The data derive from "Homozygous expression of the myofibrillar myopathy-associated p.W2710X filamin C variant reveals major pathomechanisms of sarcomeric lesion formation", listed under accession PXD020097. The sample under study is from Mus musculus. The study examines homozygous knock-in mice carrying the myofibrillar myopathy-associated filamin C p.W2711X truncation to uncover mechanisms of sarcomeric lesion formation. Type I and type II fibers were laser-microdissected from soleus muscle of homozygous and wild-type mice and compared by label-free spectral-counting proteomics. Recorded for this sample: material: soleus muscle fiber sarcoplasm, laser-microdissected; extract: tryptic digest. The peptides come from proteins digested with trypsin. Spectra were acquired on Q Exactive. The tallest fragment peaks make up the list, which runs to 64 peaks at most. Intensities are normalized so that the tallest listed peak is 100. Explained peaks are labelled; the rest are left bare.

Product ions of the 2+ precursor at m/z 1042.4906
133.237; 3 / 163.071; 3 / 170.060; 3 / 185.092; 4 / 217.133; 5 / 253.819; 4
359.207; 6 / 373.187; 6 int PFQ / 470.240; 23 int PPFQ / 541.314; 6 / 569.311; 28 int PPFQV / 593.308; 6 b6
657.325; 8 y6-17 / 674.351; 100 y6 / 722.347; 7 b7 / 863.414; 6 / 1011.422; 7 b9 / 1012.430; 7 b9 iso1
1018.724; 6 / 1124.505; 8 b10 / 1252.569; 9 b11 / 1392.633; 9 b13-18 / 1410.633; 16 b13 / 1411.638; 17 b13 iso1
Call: GADVHLEC(cam)ELQGTPPFQVS (0.90)
Modified residues: carbamidomethylation on C8; Calculated mass: 2082.9681 Da; Precursor error: -0.7 ppm; Explained intensity: 85%; Backbone bonds with an ion: 6 of 18; Source protein: Titin (Ttn, A2ASS6); Protein positions: 8301-8319; Organism: Mus musculus; Observed mass: 2082.967 Da; Order taken from the database: G1-L6, C8-E9, G12-T13, P14-S19